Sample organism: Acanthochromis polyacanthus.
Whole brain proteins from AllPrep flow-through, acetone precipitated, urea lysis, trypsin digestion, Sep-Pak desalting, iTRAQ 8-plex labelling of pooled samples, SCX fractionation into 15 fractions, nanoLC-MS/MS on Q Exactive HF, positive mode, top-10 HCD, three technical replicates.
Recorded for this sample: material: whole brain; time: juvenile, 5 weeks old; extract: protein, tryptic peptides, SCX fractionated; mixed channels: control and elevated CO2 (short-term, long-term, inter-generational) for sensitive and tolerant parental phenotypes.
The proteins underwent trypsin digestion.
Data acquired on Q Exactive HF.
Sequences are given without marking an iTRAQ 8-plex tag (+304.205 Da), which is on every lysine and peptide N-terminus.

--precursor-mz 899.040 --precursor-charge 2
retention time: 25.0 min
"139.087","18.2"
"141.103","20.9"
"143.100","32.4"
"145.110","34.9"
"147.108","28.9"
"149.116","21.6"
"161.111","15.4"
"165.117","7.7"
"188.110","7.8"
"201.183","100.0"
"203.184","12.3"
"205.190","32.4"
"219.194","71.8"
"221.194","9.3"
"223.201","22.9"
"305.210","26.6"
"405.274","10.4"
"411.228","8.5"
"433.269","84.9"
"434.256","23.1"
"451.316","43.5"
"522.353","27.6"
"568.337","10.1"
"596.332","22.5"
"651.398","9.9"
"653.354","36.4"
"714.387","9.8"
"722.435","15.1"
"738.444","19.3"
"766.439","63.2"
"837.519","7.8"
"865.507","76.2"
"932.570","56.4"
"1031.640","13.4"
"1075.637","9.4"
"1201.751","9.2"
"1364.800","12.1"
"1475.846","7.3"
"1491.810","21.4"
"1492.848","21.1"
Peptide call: QYGIVPIAEAK
Chance of being right: 0.99
Mods: only the fixed ones; Elemental formula: C69[13C]14H137N19[15N]2O22; Explained intensity: 51%; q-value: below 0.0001; Organism: Acanthochromis polyacanthus; Precursor neutral mass: 1796.065 Da; Residues the ladder does not order: P6-I7
Ions assigned: 305.210 [tag ion]; 405.274 [a1]; 433.269 [b1]; 451.316 [y1]; 522.353 [y2]; 568.337 [a2]; 596.332 [b2]; 651.398 [y3]; 653.354 [b3]; 722.435 [y4]; 738.444 [a4]; 766.439 [b4]; 865.507 [b5]; 932.570 [y6]; 1031.640 [y7]; 1075.637 [b7]; 1201.751 [y9]; 1364.800 [y10]